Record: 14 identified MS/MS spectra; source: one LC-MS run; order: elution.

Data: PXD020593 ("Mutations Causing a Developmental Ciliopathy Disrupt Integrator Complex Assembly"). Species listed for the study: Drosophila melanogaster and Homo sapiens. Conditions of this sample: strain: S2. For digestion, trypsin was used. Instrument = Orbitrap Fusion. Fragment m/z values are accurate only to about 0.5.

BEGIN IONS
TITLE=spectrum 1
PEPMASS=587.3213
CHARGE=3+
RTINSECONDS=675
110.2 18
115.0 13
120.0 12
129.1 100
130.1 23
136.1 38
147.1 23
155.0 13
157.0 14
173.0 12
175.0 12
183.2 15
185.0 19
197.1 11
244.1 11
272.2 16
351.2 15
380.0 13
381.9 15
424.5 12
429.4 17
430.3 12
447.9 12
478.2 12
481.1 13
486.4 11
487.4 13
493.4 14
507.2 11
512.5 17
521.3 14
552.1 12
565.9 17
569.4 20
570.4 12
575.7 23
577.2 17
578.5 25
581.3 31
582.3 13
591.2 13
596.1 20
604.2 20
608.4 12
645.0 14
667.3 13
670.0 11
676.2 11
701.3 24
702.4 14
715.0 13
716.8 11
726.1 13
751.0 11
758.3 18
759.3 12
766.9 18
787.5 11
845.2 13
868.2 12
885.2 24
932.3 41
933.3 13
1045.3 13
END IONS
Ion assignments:
m/z 175.0: y1+
m/z 701.3: y7+
m/z 351.2: y7++
m/z 885.2: y9+
m/z 157.0: y1-H2O+
m/z 521.3: b11-H2O++
m/z 604.2: y6+ or b6+
m/z 581.3: prec-H2O+++
m/z 702.4: y7+ 13C
Top hit: HAVKPAALSPSPSSPSAR (near certain, 98%)
Measured neutral mass: 1758.942 Da

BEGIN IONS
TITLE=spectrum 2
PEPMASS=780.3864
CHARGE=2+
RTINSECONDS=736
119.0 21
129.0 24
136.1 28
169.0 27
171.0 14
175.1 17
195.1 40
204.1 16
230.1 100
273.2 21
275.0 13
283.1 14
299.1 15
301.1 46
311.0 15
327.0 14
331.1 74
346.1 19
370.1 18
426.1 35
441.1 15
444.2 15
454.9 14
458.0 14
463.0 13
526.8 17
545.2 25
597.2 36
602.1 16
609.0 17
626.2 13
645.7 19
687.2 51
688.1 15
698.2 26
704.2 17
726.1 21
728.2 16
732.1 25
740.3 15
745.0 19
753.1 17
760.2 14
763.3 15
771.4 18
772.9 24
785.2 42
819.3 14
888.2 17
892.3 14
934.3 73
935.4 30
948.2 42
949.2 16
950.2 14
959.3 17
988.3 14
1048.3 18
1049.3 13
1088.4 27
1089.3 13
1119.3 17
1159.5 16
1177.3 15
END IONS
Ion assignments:
m/z 204.1: y2+
m/z 463.0: y5+
m/z 934.3: y10+
m/z 1048.3: y11+
m/z 745.0: y16++
m/z 169.0: b2+
m/z 370.1: b4+
m/z 441.1: b5+
m/z 626.2: b7+
m/z 129.0: y1-H2O+
m/z 273.2: y3-H2O+
m/z 771.4: prec-H2O++
m/z 935.4: y10+ 13C
m/z 1049.3: y11+ 13C
Top hit: APSNAANPSSSLATSGK (near certain, 98%)
Measured neutral mass: 1558.758 Da

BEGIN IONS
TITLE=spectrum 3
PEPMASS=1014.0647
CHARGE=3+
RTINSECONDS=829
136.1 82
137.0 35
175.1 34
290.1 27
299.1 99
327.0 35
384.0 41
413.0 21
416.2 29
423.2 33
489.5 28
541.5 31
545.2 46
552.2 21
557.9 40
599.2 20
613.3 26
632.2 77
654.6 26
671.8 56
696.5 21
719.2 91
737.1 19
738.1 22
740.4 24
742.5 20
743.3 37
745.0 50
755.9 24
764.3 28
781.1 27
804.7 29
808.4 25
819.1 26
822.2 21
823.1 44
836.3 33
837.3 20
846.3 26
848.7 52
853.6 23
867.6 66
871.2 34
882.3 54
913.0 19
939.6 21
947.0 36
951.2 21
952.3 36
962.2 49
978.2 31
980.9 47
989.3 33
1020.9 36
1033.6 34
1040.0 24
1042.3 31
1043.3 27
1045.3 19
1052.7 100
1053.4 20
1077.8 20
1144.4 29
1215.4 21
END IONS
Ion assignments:
m/z 175.1: y1+
m/z 545.2: y7+
m/z 632.2: y8+
m/z 719.2: y9+
m/z 882.3: y10+
m/z 1042.3: y11+
m/z 327.0: b2+
m/z 384.0: b3+
m/z 764.3: b14++
m/z 299.1: a2+ or y3-H2O+
m/z 804.7: b15-NH3++ or b15-H2O++
Top hit: YYGSGGEQSEHSEDVDEEC[+57.0215]YSSGGGGAAR (very likely, 90%)
Measured neutral mass: 3039.172 Da

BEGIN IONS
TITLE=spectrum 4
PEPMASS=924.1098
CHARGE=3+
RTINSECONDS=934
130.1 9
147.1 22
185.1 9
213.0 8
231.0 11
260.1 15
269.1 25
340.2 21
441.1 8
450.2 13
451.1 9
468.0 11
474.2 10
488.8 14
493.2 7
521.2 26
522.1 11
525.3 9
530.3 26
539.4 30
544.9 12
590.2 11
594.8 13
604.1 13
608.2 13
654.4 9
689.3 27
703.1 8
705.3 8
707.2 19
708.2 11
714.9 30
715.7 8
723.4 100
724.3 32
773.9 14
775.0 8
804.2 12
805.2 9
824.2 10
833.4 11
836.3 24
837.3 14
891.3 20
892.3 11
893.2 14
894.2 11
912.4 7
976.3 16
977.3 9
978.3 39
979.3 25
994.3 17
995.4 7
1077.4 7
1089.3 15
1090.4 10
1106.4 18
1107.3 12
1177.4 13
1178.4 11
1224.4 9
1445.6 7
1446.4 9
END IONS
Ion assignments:
m/z 147.1: y1+
m/z 260.1: y2+
m/z 474.2: y4+
m/z 804.2: y7+
m/z 891.3: y8+
m/z 978.3: y9+
m/z 1106.4: y10+
m/z 1177.4: y11+
m/z 1445.6: y14+
m/z 723.4: y14++
m/z 773.9: y15++
m/z 185.1: b2+
m/z 450.2: b4+
m/z 521.2: b5+
m/z 608.2: b6+
m/z 707.2: b7+
m/z 836.3: b8+
m/z 893.2: b9+
m/z 994.3: b10+
m/z 1224.4: b12+
m/z 1089.3: y10-NH3+
m/z 590.2: b6-H2O+
m/z 689.3: b7-H2O+
m/z 976.3: b10-H2O+
m/z 1077.4: b11-H2O+
m/z 654.4: b13-H2O++
m/z 493.2: a5+
m/z 824.2: b17-NH3++ or b17-H2O++
m/z 522.1: b5+ 13C
m/z 708.2: b7+ 13C
m/z 837.3: b8+ 13C
m/z 892.3: y8+ 13C
m/z 979.3: y9+ 13C
m/z 995.4: b10+ 13C
m/z 1090.4: y10-NH3+ 13C
m/z 1107.3: y10+ 13C
m/z 1178.4: y11+ 13C
Top hit: ALQHASVEGTTETPGNAQSSTNDDVIK (near certain, 99%)
Measured neutral mass: 2769.308 Da

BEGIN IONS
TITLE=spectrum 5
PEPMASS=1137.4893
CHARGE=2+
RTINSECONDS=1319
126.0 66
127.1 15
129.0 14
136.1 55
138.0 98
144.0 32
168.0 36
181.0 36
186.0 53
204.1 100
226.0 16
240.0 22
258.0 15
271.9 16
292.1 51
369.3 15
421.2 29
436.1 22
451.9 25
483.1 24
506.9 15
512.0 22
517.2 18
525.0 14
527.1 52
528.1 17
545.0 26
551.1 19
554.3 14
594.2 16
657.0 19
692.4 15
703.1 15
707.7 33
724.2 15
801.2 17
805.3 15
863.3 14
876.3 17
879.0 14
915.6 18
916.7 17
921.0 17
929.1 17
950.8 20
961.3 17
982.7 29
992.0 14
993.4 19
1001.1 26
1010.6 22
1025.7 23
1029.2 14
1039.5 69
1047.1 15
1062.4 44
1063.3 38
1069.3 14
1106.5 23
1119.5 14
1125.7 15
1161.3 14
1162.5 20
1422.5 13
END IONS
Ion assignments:
m/z 436.1: y4+
m/z 551.1: y5+
m/z 801.2: y7+
m/z 961.3: y8+
m/z 1062.4: y9+
m/z 1161.3: y10+
m/z 863.3: y15++
m/z 992.0: y17++
m/z 292.1: b2+
m/z 129.0: y1-H2O+
Top hit: YQQEC[+57.0215]GSFLVTC[+57.0215]SYDSTTK (very likely, 90%)
Measured neutral mass: 2272.964 Da

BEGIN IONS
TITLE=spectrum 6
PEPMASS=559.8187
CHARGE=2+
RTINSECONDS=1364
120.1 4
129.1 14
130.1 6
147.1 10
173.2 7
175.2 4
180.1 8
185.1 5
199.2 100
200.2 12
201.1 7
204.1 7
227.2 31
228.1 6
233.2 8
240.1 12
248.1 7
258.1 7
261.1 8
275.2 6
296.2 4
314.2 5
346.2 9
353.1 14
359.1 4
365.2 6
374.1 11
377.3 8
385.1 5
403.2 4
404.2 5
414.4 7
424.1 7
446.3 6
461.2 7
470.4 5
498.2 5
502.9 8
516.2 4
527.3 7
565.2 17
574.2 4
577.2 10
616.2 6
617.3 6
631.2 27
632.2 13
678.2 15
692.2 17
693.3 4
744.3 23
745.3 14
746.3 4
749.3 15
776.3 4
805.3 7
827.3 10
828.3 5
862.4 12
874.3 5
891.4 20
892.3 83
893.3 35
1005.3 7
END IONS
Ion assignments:
m/z 147.1: y1+
m/z 248.1: y2+
m/z 377.3: y3+
m/z 577.2: y5+
m/z 692.2: y6+
m/z 805.3: y7+
m/z 403.2: y7++
m/z 892.3: y8+
m/z 227.2: b2+
m/z 314.2: b3+
m/z 129.1: y1-H2O+
m/z 359.1: y3-H2O+
m/z 874.3: y8-H2O+
m/z 296.2: b3-H2O+
m/z 199.2: a2+
m/z 693.3: y6+ 13C
m/z 893.3: y8+ 13C
Top hit: LISIDSLETK (near certain, 99%)
Measured neutral mass: 1117.623 Da

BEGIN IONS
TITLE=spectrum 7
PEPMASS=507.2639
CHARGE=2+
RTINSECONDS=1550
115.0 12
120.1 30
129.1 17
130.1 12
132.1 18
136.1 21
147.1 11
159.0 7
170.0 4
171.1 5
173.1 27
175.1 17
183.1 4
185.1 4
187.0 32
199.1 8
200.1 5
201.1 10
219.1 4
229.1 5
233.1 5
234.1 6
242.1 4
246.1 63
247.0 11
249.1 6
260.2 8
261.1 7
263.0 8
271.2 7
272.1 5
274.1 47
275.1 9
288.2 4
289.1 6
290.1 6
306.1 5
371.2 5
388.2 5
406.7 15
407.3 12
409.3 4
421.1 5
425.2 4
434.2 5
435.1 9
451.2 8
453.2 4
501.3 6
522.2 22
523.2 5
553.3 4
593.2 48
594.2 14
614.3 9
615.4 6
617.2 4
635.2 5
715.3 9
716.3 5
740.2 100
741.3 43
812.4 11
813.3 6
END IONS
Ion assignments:
m/z 175.1: y1+
m/z 288.2: y2+
m/z 451.2: y3+
m/z 522.2: y4+
m/z 593.2: y5+
m/z 740.2: y6+
m/z 274.1: b2+
m/z 421.1: b3+
m/z 271.2: y2-NH3+
m/z 434.2: y3-NH3+
m/z 246.1: a2+
m/z 120.1: imm F
m/z 136.1: imm Y
m/z 159.0: imm W
m/z 523.2: y4+ 13C
m/z 594.2: y5+ 13C
m/z 741.3: y6+ 13C
Top hit: SWFAAYIR (near certain, 99%)
Measured neutral mass: 1012.513 Da

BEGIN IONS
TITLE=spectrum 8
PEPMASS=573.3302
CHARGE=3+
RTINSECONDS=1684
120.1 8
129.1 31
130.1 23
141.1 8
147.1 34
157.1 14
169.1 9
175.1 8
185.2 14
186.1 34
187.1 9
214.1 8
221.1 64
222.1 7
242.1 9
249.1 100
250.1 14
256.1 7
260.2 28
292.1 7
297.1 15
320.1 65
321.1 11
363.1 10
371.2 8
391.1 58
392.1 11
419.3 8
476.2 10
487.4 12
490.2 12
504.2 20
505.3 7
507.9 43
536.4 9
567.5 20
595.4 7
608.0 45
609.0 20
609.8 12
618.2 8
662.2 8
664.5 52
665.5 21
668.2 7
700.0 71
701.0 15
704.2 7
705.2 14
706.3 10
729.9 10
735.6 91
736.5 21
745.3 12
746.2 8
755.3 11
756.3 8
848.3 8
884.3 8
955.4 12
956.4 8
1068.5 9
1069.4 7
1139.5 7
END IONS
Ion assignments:
m/z 147.1: y1+
m/z 260.2: y2+
m/z 745.3: y6+
m/z 507.9: y8++
m/z 608.0: y10++
m/z 664.5: y11++
m/z 700.0: y12++
m/z 735.6: y13++
m/z 249.1: b2+
m/z 320.1: b3+
m/z 391.1: b4+
m/z 504.2: b5+
m/z 487.4: b9++
m/z 729.9: b13++
m/z 129.1: y1-H2O+
m/z 242.1: y2-H2O+
m/z 371.2: y3-NH3+
m/z 221.1: a2+
m/z 292.1: a3+
m/z 567.5: prec-H2O+++
m/z 120.1: imm F
m/z 392.1: b4+ 13C
m/z 505.3: b5+ 13C
Top hit: [-17.0265]-QHAALAELRPFLQLK (near certain, 99%)
Measured neutral mass: 1716.969 Da

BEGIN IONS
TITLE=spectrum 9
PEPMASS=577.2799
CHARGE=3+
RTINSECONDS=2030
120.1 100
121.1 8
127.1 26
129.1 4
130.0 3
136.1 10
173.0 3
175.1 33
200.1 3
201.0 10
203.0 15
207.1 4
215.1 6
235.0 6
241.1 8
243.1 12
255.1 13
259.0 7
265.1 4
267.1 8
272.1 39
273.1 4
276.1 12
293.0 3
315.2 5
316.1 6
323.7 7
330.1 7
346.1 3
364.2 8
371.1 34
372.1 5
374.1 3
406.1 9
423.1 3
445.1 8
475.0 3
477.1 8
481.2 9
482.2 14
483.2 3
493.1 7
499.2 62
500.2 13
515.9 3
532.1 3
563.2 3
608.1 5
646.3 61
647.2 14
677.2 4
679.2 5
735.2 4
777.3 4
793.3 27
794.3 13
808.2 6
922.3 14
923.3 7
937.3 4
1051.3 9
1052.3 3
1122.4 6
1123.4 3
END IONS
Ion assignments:
m/z 175.1: y1+
m/z 272.1: y2+
m/z 371.1: y3+
m/z 499.2: y4+
m/z 646.3: y5+
m/z 323.7: y5++
m/z 793.3: y6+
m/z 922.3: y7+
m/z 1051.3: y8+
m/z 1122.4: y9+
m/z 203.0: b2+
m/z 316.1: b3+
m/z 445.1: b4+
m/z 608.1: b5+
m/z 679.2: b6+
m/z 808.2: b7+
m/z 937.3: b8+
m/z 255.1: y2-NH3+
m/z 481.2: y4-H2O+
m/z 482.2: y4-NH3+
m/z 120.1: imm F
m/z 136.1: imm Y
m/z 372.1: y3+ 13C
m/z 483.2: y4-NH3+ 13C
m/z 500.2: y4+ 13C
m/z 647.2: y5+ 13C
m/z 794.3: y6+ 13C
m/z 923.3: y7+ 13C
m/z 1052.3: y8+ 13C
m/z 1123.4: y9+ 13C
Top hit: AMLEYAEEFFQVPR (near certain, 99%)
Measured neutral mass: 1728.818 Da

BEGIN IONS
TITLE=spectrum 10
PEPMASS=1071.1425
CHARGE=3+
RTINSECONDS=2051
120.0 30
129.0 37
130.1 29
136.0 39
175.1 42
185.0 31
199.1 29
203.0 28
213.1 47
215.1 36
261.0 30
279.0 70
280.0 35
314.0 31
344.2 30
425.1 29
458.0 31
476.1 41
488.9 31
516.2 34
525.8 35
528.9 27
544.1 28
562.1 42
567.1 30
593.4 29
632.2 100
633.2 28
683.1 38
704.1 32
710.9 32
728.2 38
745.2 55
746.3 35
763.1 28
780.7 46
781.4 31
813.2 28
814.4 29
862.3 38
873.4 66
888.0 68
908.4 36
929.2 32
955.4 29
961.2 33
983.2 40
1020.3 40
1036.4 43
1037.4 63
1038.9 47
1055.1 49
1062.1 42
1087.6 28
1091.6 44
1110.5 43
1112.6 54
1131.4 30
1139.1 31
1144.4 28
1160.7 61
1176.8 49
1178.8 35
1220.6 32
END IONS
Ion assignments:
m/z 175.1: y1+
m/z 476.1: y4+
m/z 632.2: y6+
m/z 745.2: y7+
m/z 873.4: y8+
m/z 1036.4: y9+
m/z 888.0: y15++
m/z 1110.5: y19++
m/z 1160.7: y20++
m/z 203.0: b2+
m/z 562.1: b5+
m/z 763.1: b7+
m/z 1131.4: y10-H2O+
m/z 185.0: b2-H2O+
m/z 314.0: b3-H2O+
m/z 544.1: b5-H2O+
m/z 120.0: imm F
m/z 136.0: imm Y
m/z 633.2: y6+ 13C
Top hit: DSEDDSNETDTDLHEFPDLYQLGVSTLR (very likely, 90%)
Measured neutral mass: 3210.406 Da

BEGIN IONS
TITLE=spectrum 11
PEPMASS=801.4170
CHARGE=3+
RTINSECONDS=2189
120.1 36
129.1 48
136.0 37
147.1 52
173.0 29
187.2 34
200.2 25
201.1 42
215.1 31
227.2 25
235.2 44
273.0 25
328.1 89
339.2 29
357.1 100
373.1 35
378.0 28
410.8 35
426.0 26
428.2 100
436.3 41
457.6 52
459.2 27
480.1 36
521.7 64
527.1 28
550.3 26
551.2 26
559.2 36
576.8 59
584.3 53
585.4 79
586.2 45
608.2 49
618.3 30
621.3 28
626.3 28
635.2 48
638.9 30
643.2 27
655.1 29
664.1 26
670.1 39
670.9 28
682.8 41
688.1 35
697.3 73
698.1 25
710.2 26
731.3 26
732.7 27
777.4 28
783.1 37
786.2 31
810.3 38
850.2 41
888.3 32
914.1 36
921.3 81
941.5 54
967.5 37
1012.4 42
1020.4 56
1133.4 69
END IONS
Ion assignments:
m/z 147.1: y1+
m/z 480.1: y4+
m/z 608.2: y6+
m/z 850.2: y8+
m/z 426.0: y8++
m/z 921.3: y9+
m/z 1020.4: y10+
m/z 1133.4: y11+
m/z 201.1: b2+
m/z 786.2: b7+
m/z 457.6: b8++
m/z 521.7: b9++
m/z 635.2: b11++
m/z 777.4: b14++
m/z 129.1: y1-H2O+
m/z 655.1: b6-H2O+
m/z 626.3: b11-H2O++
m/z 173.0: a2+
m/z 732.7: b13-H2O++ or b13-NH3++
m/z 120.1: imm F
Top hit: EAHFTSLQQQVLVALEGAFADK (near certain, 99%)
Measured neutral mass: 2401.229 Da

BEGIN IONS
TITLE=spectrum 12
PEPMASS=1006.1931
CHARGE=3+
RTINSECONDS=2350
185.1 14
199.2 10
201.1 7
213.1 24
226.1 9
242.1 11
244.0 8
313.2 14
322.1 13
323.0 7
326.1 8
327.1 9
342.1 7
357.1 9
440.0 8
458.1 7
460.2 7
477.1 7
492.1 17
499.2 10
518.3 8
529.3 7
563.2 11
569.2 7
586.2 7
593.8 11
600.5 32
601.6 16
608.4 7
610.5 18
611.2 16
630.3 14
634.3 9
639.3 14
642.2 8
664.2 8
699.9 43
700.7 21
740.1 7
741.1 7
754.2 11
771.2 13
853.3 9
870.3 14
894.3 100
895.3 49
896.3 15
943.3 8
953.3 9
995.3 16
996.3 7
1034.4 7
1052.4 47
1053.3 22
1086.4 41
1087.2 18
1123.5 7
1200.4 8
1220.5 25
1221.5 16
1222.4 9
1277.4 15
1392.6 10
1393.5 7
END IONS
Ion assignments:
m/z 322.1: y2+
m/z 492.1: y4+
m/z 563.2: y5+
m/z 634.3: y6+
m/z 894.3: y8+
m/z 995.3: y9+
m/z 1052.4: y10+
m/z 1220.5: y12+
m/z 1277.4: y13+
m/z 1392.6: y14+
m/z 213.1: b2+
m/z 326.1: b3+
m/z 440.0: b4+
m/z 569.2: b5+
m/z 771.2: b7+
m/z 870.3: b8+
m/z 1086.4: b10+
m/z 600.5: b11++
m/z 664.2: b12++
m/z 699.9: b13++
m/z 1034.4: y10-H2O+
m/z 754.2: b7-NH3+
m/z 853.3: b8-NH3+
m/z 953.3: b9-H2O+
m/z 943.3: a9+
m/z 895.3: y8+ 13C
m/z 996.3: y9+ 13C
m/z 1053.3: y10+ 13C
m/z 1087.2: b10+ 13C
m/z 1221.5: y12+ 13C
Top hit: VLINESDVTDIQALIDGPAGTPYAAGIFR (near certain, 99%)
Measured neutral mass: 3015.557 Da

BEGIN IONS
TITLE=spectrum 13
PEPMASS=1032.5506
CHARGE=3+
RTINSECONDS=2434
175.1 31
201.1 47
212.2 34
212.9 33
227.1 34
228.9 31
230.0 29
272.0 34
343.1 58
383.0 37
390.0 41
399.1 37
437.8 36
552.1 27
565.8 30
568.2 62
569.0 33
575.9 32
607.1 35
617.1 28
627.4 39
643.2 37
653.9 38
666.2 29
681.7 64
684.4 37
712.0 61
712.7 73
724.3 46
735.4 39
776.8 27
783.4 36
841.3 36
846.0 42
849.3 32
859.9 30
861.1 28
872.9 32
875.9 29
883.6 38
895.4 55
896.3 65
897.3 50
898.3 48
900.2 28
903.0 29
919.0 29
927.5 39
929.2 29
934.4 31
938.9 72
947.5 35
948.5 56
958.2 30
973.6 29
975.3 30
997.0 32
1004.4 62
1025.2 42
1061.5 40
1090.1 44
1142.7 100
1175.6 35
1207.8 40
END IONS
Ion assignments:
m/z 175.1: y1+
m/z 617.1: y5+
m/z 776.8: y15++
m/z 1004.4: y20++
m/z 1061.5: y21++
m/z 1142.7: y22++
m/z 919.0: y27+++
m/z 343.1: b3+
m/z 859.9: y17-H2O++
Top hit: NDIAATLLYLLTGNAEPAAASATHVELISR (very likely, 90%)
Measured neutral mass: 3094.630 Da

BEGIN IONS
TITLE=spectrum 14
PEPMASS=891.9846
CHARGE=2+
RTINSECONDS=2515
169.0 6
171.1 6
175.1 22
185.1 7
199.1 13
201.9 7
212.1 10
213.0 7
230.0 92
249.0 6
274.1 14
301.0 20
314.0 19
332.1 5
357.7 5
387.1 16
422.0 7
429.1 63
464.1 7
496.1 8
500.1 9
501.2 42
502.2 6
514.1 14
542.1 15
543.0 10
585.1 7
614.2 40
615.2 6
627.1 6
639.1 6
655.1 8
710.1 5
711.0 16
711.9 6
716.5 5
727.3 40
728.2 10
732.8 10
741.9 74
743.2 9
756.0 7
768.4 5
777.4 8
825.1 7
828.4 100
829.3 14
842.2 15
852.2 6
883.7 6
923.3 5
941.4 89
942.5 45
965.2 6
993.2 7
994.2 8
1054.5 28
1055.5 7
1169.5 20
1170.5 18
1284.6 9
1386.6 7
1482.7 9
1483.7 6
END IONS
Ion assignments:
m/z 175.1: y1+
m/z 274.1: y2+
m/z 387.1: y3+
m/z 501.2: y4+
m/z 727.3: y6+
m/z 828.4: y7+
m/z 941.4: y8+
m/z 1054.5: y9+
m/z 1284.6: y11+
m/z 1482.7: y13+
m/z 741.9: y13++
m/z 777.4: y14++
m/z 230.0: b2+
m/z 301.0: b3+
m/z 842.2: b8+
m/z 732.8: y13-H2O++
m/z 768.4: y14-H2O++
m/z 212.1: b2-H2O+
m/z 711.0: b7-H2O+
m/z 825.1: b8-NH3+
m/z 201.9: a2+
m/z 614.2: y5+ or b6+
m/z 1169.5: y10+ or b11+
m/z 502.2: y4+ 13C
m/z 711.9: b7-H2O+ 13C
m/z 728.2: y6+ 13C
m/z 829.3: y7+ 13C
m/z 942.5: y8+ 13C
m/z 1055.5: y9+ 13C
m/z 1483.7: y13+ 13C
Top hit: DNAPTDDILTLINLVR (near certain, 99%)
Measured neutral mass: 1781.955 Da